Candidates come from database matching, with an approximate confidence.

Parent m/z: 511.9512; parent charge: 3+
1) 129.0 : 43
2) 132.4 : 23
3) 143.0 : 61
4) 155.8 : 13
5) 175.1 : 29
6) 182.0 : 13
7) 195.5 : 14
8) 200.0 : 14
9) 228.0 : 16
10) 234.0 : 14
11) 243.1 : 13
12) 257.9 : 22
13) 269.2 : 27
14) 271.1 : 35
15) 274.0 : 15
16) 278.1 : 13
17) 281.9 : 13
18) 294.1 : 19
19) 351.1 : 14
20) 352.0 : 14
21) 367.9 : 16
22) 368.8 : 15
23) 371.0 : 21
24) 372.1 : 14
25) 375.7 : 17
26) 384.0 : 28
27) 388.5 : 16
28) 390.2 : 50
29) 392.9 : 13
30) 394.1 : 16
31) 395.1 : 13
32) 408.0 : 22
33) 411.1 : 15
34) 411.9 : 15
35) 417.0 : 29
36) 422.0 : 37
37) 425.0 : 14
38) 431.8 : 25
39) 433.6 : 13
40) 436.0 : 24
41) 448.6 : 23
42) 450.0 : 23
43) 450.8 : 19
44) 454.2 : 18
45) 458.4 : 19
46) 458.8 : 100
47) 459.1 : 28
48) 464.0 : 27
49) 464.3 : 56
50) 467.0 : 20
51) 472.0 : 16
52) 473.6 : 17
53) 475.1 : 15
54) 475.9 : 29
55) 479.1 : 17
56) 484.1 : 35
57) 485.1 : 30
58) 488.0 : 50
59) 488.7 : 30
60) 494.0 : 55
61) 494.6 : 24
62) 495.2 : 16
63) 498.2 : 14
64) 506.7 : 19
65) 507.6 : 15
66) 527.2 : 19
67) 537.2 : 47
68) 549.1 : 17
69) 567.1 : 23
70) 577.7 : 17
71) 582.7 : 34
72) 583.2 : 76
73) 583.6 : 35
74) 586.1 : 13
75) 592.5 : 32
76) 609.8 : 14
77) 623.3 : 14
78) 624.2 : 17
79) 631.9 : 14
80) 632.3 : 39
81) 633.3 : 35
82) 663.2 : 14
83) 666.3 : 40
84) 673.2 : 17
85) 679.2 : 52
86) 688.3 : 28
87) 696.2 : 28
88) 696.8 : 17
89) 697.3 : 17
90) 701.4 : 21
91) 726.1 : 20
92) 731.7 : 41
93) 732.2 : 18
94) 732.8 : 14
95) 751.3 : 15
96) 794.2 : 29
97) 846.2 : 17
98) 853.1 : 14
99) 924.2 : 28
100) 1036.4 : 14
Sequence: AAQVKLEQEFSKR (confidence 99%)
Formula: C67H112N20O21 | Monoisotopic mass: 1532.8311 Da | Mass error: +0.4 ppm | Explained intensity: 20% | Bonds covered: 9 of 12 | Protein match: Hypothetical outer membrane protein (H16_A2046, Q0KA25) | Residues: 51-63 | Measured neutral mass: 1532.832 Da
Peak annotations:
- 583.2: y9++
- 143.0: b2
- 390.2: y3
- 537.2: y4
- 731.7: y12++
- 666.3: y5
- 632.3: y10++
- 422.0: y10+++
- 271.1: b3
- 175.1: y1
- 1036.4: y8
- 498.2: b5
- 243.1: a3

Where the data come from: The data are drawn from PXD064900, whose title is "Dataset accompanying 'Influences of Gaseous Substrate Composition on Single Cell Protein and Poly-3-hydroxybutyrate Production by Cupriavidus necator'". Taxon: Cupriavidus necator H16. Recorded for this sample: strain: H16 (ATCC 17699); material: cell pellet; medium: defined minimal medium DSM 55 modified. For digestion, trypsin was used. The instrument in this experiment was Orbitrap Fusion Lumos. The fragment scans are low resolution (about ±0.5 m/z).